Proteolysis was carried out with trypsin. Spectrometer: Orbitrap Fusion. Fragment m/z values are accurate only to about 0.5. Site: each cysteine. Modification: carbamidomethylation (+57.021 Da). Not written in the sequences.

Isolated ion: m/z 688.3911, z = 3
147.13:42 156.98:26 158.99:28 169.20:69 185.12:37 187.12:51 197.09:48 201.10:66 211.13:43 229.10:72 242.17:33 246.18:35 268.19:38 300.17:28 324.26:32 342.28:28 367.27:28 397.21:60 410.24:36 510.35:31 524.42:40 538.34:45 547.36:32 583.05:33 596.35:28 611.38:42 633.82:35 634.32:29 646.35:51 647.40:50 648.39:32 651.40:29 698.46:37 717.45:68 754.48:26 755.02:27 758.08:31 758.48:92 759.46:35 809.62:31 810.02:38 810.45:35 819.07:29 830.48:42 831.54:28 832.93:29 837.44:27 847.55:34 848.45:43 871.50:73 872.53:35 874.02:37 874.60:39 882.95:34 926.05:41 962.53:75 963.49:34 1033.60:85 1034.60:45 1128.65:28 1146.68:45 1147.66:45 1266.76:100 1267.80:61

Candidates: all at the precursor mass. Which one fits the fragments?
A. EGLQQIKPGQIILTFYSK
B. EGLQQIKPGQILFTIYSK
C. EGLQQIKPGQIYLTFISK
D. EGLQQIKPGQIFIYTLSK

B, sequence EGLQQIKPGQILFTIYSK.

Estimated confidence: confident, 99%
Matched peaks:
m/z 147.13: y1
m/z 158.99: a2
m/z 187.12: b2
m/z 300.17: b3
m/z 397.21: y3
m/z 410.24: b4-18
m/z 510.35: y4
m/z 538.34: b5-18
m/z 611.38: y5
m/z 633.82: y11^2+
m/z 651.40: b6-18
m/z 754.48: y13^2+
m/z 758.48: y6
m/z 759.46: y6 M+1
m/z 871.50: y7
m/z 872.53: y7 M+1
m/z 882.95: y15^2+
m/z 1266.76: y11
m/z 1267.80: y11 M+1